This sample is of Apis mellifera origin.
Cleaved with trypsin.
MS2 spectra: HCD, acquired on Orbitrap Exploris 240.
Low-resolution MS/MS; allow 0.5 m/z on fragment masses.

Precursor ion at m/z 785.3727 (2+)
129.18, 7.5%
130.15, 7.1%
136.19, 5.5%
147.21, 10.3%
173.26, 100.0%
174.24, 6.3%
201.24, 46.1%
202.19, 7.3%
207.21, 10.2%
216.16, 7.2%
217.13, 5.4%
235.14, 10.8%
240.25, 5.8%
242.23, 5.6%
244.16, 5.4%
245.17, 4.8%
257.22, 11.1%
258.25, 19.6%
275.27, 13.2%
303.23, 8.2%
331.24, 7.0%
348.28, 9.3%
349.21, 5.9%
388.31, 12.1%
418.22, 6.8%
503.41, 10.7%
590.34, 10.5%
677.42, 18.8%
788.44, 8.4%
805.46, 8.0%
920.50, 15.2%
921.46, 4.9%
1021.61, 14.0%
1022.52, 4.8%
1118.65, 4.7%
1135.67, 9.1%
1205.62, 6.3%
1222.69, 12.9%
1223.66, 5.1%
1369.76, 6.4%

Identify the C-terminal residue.
Lysine [K].

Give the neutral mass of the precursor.
Applying (m/z − 1.00728) × 2 yields 1568.731 Da.

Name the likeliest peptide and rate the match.
1. SIFSNTDQSSDIQK [almost certain, 99%]

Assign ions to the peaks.
129.18	y1-H2O
147.21	y1
173.26	a2
201.24	b2
257.22	y2-H2O
258.25	y2-NH3
275.27	y2
331.24	b3-NH3
348.28	b3
388.31	y3
418.22	b4-NH3
503.41	y4
590.34	y5
677.42	y6
788.44	y7-NH3
805.46	y7
920.50	y8
921.46	y8 iso1
1021.61	y9
1022.52	y9 iso1
1118.65	y10-NH3
1135.67	y10
1205.62	y11-NH3
1222.69	y11
1223.66	y11 iso1
1369.76	y12

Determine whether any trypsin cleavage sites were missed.
No.

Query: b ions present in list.
b2 and b3.

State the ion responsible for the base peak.
m/z 173.26 corresponds to a2, i.e. the first 2 residues (SI), charge 1+, minus CO.

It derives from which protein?
Nuclear pore complex protein Nup50 isoform X1 (LOC410864, A0A7M7GVT8), residues 277 to 290.